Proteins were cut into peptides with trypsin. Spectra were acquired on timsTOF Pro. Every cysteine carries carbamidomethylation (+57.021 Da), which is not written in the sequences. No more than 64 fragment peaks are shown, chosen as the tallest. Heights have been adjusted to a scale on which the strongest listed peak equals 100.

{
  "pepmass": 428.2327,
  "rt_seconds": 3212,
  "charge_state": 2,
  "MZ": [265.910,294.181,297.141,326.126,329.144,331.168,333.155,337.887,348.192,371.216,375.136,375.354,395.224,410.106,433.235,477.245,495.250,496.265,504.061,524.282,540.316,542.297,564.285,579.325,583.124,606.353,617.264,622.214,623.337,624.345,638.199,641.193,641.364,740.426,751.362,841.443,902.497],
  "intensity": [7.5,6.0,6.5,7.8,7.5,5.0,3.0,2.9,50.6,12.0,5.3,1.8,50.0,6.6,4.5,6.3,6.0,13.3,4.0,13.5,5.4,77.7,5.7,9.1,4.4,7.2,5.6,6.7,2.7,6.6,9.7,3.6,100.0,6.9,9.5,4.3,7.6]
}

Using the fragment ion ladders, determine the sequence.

The precursor's neutral mass is 854.451 Da, given m/z 428.2327 and charge 2+.

From a start of water plus a proton (19.018), the y ions read from the C-terminal end:
y2 294.181: +275.163 = a gap, perhaps F + K
y3 395.224: +101.043 = T
y4 542.297: +147.073 = F
y5 641.364: +99.067 = V
y6 740.426: +99.062 = V
Step from the last y ion to MH+: 115.03 = D

That gives DVVFT[275.163]; these steps do not settle the rest.

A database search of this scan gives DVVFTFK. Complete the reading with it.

FK accounts for the 275.163 gap (calc. 275.163).
Whole peptide: calculated 854.454 Da, measured 854.451.

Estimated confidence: very strong, 99%
Annotated peaks: 294.181 is y2; 348.192 is internal-VFT; 395.224 is y3; 524.282 is y4-H2O; 542.297 is y4; 624.345 is y5-NH3; 641.364 is y5; 740.426 is y6